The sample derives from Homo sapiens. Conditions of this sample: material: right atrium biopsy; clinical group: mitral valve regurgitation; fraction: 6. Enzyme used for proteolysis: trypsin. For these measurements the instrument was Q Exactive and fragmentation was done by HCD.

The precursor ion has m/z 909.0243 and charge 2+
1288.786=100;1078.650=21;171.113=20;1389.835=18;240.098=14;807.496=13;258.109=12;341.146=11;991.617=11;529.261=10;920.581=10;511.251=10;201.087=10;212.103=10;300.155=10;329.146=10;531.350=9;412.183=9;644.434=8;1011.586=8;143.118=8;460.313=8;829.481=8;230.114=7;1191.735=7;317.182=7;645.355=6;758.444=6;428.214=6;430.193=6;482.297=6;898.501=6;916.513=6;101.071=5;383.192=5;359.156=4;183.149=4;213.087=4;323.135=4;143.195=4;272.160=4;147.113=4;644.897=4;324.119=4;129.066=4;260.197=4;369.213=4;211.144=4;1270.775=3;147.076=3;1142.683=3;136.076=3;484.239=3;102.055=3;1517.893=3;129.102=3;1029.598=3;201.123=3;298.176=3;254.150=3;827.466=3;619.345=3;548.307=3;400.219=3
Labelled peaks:
147.113 y1 +K
260.197 y2 +I
460.313 y4 +SL
531.350 y5 +A
644.434 y6 +L
807.496 y7 +Y
920.581 y8 +L
991.617 y9 +A
1078.650 y10 +S
1191.735 y11 +L
1288.786 y12 +P
644.897 y12(2+)
1389.835 y13 +T
1517.893 y14 +Q
171.113 b2 +VA
300.155 b3 +E
428.214 b4 +Q
529.261 b5 +T
129.102 y1-18
1270.775 y12-18
511.251 b5-18
143.118 a2
272.160 a3
400.219 a4
183.149 int PL-28
201.087 int AE
201.123 int LS
211.144 int PL
212.103 int QT-18
230.114 int QT
240.098 int EQ-18
258.109 int EQ
298.176 int PLS
329.146 int AEQ
341.146 int EQT-18
359.156 int EQT
369.213 int PLSA
430.193 int AEQT
482.297 int PLSAL
101.071 Imm-Q
102.055 Imm-E
136.076 Imm-Y
Suggested sequence: VAEQTPLSALYLASLIK
Reliability: 99%
Alternative assignments: none close
Modified residues: none; Molecular formula: C84H141N19O25; Calculated mass: 1816.0346 Da; Mass error: -0.3 ppm; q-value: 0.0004; Protein's organism: Homo sapiens; Neutral mass: 1816.034 Da; Residues the ladder does not order: V1-A2, S14-L15